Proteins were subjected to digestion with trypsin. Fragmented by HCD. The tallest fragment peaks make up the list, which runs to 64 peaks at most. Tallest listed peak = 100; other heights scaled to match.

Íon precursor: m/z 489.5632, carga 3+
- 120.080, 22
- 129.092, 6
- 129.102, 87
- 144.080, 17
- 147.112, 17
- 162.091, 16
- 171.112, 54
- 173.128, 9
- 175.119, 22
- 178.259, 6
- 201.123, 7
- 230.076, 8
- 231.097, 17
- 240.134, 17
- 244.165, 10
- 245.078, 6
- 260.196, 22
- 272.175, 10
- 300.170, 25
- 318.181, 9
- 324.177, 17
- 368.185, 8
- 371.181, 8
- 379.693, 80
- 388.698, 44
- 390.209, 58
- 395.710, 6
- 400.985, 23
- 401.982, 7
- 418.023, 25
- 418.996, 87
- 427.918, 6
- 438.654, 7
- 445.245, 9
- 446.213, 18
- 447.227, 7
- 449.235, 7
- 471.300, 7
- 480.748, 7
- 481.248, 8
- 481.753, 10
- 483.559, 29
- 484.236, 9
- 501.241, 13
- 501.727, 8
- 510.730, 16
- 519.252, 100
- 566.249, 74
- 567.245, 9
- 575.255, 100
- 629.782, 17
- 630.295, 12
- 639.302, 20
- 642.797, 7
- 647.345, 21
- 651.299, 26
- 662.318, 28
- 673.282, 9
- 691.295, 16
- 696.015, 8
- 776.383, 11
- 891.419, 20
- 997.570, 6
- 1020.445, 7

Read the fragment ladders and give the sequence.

Precursor: m/z 489.5632; charge: 3+; neutral mass: 1465.668 Da.

Stepping through the y ions from the C-terminus, beginning from water plus a proton (19.018):
y1 175.119: +156.101 = R
y3 390.209: +215.090 = possibly N + T, or Q + S (order not shown)
y4 519.252: +129.043 = E
y5 647.345: +128.093 = K
y6 776.383: +129.038 = E
y7 891.419: +115.036 = D
y8 1020.445: +129.026 = E
What is left from the last y ion to MH+: 446.23 = an open gap

b ions in order from the N-terminus, measured from a proton (1.007):
b(n) 318.181: +317.174 = an open gap
b(n) 447.227: +129.046 = E
b(n) 691.295: +244.068 = possibly D + E (order not shown)

Reading, N- to C-terminus: <gap 317.174>EEDEKE<gap 215.090>R (unresolved stretches are given as masses).

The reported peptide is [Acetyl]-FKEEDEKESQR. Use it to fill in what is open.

317.174: [Acetyl]-FK, 317.174 by calculation
215.090: SQ, 215.091 by calculation
The peptide's calculated mass is 1465.669 Da.

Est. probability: 0.85
Labelled peaks:
mz,ion
175.119,y1
390.209,y3
519.252,y4
647.345,y5
324.177,y5++
776.383,y6
388.698,y6++
891.419,y7
446.213,y7++
1020.445,y8
510.730,y8++
575.255,y9++
639.302,y10++
318.181,b2
447.227,b3
691.295,b5
501.241,y4-H2O
379.693,y6-H2O++
501.727,y8-H2O++
566.249,y9-H2O++
630.295,y10-H2O++
300.170,b2-H2O
673.282,b5-H2O
162.091,a1
483.559,precursor-H2O+++
245.078,ED internal
120.080,immonium F